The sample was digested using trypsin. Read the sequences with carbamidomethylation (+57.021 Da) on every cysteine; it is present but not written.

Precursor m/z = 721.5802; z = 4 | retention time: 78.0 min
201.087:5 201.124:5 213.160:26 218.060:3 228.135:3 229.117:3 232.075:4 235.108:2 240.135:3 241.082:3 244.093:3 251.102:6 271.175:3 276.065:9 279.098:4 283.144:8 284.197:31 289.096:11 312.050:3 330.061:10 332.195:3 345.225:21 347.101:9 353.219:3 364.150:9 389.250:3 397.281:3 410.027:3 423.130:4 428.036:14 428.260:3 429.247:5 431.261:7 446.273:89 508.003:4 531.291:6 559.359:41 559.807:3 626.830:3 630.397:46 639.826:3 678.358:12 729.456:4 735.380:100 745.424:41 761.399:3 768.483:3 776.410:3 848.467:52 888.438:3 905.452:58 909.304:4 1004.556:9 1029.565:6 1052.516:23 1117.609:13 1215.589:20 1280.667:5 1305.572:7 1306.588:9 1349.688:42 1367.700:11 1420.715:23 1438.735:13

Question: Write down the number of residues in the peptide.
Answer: Its length is 25 residues.

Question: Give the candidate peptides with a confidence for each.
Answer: LVALFGCGDQEDYAEYFCDALGTIR, probability 0.99

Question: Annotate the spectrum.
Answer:
mz,ion
201.087,int(AE)
213.160,b2
218.060,int(GC)
235.108,int(YA)
244.093,int(DQ)
251.102,int(DY-CO)
271.175,y2-NH3
276.065,int(CD)
279.098,int(DY)
284.197,b3
332.195,int(ALF)
347.101,int(CDA)
364.150,int(YAE)
389.250,y3
397.281,b4
428.260,y4-H2O
429.247,y4-NH3
446.273,y4
559.359,y5
630.397,y6
745.424,y7
761.399,b7
888.438,y8-NH3
905.452,y8
1052.516,y9
1215.589,y10
1305.572,b12
Apparently also in the isolation window: APALLAGHSLGEYSALVCAGVIGFADAVR/4 at m/z 722.13, with b3 240.135, y3 345.225, b4 353.219, y5 531.291, y6 678.358, y7 735.380, y8 848.467, y10 1004.556, b12 1117.609, b13 1280.667, b14 1367.700, b15 1438.735